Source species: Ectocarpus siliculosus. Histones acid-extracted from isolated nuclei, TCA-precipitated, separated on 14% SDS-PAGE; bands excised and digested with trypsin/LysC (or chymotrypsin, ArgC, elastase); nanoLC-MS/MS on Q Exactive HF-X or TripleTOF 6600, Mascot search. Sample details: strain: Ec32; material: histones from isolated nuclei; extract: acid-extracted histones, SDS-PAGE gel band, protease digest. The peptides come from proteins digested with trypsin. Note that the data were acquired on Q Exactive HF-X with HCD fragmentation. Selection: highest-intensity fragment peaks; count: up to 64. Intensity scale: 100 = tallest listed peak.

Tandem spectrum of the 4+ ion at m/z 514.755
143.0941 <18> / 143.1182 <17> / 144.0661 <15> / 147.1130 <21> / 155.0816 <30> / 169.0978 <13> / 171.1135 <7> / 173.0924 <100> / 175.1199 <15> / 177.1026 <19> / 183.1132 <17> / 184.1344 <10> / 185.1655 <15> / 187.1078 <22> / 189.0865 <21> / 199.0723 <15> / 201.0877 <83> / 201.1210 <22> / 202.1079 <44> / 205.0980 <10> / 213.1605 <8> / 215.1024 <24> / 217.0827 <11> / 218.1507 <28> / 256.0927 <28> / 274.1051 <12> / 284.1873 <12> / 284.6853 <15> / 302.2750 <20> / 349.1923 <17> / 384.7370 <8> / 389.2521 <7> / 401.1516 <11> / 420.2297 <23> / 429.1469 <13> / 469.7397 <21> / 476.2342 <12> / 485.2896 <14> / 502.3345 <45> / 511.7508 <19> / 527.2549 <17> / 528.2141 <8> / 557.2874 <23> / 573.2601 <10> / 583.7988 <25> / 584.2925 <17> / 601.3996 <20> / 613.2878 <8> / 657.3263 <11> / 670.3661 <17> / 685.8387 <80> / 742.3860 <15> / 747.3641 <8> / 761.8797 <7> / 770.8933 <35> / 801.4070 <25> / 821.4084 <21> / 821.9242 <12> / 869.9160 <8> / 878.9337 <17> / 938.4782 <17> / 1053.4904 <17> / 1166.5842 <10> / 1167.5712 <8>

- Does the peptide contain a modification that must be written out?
  No reportable modification.

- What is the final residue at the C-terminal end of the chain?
  The residue is lysine (K).

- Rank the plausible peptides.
  AEVDTGLGFLDHMLHAMAK, probability 99%

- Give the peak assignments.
  147.1130 y1 | 218.1507 y2 | 349.1923 y3 | 420.2297 y4 | 557.2874 y5 | 670.3661 y6 | 801.4070 y7 | 938.4782 y8 | 469.7397 y8^2+ | 1053.4904 y9 | 527.2549 y9^2+ | 1166.5842 y10 | 583.7988 y10^2+ | 657.3263 y11^2+ | 685.8387 y12^2+ | 742.3860 y13^2+ | 770.8933 y14^2+ | 821.4084 y15^2+ | 878.9337 y16^2+ | 201.0877 b2 | 573.2601 b6 | 201.1210 y2-NH3 | 202.1079 y4-NH3^2+ | 761.8797 y14-H2O^2+ | 869.9160 y16-H2O^2+ | 173.0924 a2 | 143.1182 GL-CO internal | 171.1135 GL internal | 177.1026 GF-CO internal | 187.1078 VD-CO internal | 189.0865 DT-CO internal | 199.0723 DT-H2O internal | 205.0980 GF internal | 215.1024 VD internal | 217.0827 DT internal | 256.0927 DTG-H2O internal | 274.1051 DTG internal

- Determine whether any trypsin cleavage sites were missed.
  Count: 0.

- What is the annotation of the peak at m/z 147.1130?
  m/z 147.1130: y1, the last residue (K), charge 1+.

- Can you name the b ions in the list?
  b2 and b6.